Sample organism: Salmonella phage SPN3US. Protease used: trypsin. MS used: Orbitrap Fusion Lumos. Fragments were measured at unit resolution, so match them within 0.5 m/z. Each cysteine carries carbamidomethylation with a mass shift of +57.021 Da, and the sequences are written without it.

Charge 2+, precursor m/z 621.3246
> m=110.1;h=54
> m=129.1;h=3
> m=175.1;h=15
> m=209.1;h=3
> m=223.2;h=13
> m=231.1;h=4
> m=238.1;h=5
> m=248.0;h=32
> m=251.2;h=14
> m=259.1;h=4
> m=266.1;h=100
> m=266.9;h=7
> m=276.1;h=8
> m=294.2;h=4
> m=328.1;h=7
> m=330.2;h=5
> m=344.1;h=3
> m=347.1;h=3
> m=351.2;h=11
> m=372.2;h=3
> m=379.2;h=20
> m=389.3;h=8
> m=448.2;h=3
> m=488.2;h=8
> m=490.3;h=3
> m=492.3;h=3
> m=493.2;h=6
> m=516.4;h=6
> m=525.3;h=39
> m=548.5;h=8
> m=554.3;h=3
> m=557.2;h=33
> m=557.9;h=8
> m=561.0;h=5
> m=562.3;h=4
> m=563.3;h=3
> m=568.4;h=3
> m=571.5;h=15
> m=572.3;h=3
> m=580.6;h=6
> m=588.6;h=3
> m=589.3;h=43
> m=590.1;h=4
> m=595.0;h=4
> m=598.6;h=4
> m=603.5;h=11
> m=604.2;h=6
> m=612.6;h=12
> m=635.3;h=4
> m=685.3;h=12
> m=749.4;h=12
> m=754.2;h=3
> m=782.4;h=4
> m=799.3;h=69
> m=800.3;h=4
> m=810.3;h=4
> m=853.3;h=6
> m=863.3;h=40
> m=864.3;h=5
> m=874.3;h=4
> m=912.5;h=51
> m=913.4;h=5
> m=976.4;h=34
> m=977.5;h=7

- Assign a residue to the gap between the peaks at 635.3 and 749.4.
  Gap: 114.1 | Match: asparagine (N) | Residue mass: 114.0

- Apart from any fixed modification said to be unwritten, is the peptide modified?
  Yes. On the peptide: oxidation on M7.

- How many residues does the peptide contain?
  The peptide has 11 residues.

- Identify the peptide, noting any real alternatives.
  {"GAHLNNM(+15.99)VLTR": "near certain"}

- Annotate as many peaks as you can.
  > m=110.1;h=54 [Imm-H]
> m=129.1;h=3 [b2]
> m=175.1;h=15 [y1]
> m=209.1;h=3 [?]
> m=223.2;h=13 [?]
> m=231.1;h=4 [?]
> m=238.1;h=5 [a3]
> m=248.0;h=32 [b3-H2O]
> m=251.2;h=14 [?]
> m=259.1;h=4 [y2-NH3]
> m=266.1;h=100 [b3]
> m=266.9;h=7 [?]
> m=276.1;h=8 [y2]
> m=294.2;h=4 [?]
> m=328.1;h=7 [?]
> m=330.2;h=5 [?]
> m=344.1;h=3 [?]
> m=347.1;h=3 [?]
> m=351.2;h=11 [a4]
> m=372.2;h=3 [y3-NH3]
> m=379.2;h=20 [b4]
> m=389.3;h=8 [y3]
> m=448.2;h=3 [?]
> m=488.2;h=8 [y4]
> m=490.3;h=3 [?]
> m=492.3;h=3 [?]
> m=493.2;h=6 [b5]
> m=516.4;h=6 [?]
> m=525.3;h=39 [?]
> m=548.5;h=8 [?]
> m=554.3;h=3 [?]
> m=557.2;h=33 [y9^2]
> m=557.9;h=8 [?]
> m=561.0;h=5 [?]
> m=562.3;h=4 [?]
> m=563.3;h=3 [?]
> m=568.4;h=3 [?]
> m=571.5;h=15 [?]
> m=572.3;h=3 [?]
> m=580.6;h=6 [?]
> m=588.6;h=3 [?]
> m=589.3;h=43 [b6-H2O]
> m=590.1;h=4 [?]
> m=595.0;h=4 [?]
> m=598.6;h=4 [?]
> m=603.5;h=11 [?]
> m=604.2;h=6 [?]
> m=612.6;h=12 [parent-H2O^2]
> m=635.3;h=4 [y5]
> m=685.3;h=12 [?]
> m=749.4;h=12 [y6]
> m=754.2;h=3 [b7]
> m=782.4;h=4 [?]
> m=799.3;h=69 [?]
> m=800.3;h=4 [?]
> m=810.3;h=4 [?]
> m=853.3;h=6 [b8]
> m=863.3;h=40 [y7]
> m=864.3;h=5 [y7 iso1]
> m=874.3;h=4 [?]
> m=912.5;h=51 [?]
> m=913.4;h=5 [?]
> m=976.4;h=34 [y8]
> m=977.5;h=7 [y8 iso1]

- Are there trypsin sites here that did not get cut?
  No missed cleavages.